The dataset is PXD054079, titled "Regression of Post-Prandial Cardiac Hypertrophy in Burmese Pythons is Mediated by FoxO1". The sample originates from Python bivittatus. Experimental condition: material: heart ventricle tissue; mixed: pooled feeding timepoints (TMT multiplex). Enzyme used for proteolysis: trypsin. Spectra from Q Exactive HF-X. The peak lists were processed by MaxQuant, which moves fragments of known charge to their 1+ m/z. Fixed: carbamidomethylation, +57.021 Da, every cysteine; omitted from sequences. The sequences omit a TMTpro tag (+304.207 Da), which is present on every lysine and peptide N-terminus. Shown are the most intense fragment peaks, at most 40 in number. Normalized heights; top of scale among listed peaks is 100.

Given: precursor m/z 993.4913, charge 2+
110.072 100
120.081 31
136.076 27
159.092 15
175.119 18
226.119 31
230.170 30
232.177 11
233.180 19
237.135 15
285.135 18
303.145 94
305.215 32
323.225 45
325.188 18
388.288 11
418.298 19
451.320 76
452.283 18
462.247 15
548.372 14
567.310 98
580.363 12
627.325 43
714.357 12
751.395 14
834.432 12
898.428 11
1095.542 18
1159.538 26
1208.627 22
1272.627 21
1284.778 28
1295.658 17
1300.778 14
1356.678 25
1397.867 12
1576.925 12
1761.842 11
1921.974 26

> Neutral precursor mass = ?
1984.968 Da; that is (m/z − 1.00728) times 2.

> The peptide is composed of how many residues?
The peptide is 15 residues long.

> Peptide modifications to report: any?
Yes, it is modified: oxidation on M5.

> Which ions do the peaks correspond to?
303.145 is y2; 627.325 is y6; 714.357 is y7; 452.283 is b1; 567.310 is b2; 751.395 is b4; 898.428 is b5; 1159.538 is b7; 1272.627 is b8; 285.135 is y2-H2O; 834.432 is b5-CH4SO; 1095.542 is b7-CH4SO; 1208.627 is b8-CH4SO; 1295.658 is b9-CH4SO; 226.119 is internal PGA; 237.135 is internal VH; 325.188 is internal PGAV; 462.247 is internal PGAVH; 110.072 is imm. H; 120.081 is imm. F; 305.215 is intact tag

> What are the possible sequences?
FDPSM[Oxidation]FNISPGAVHF 99%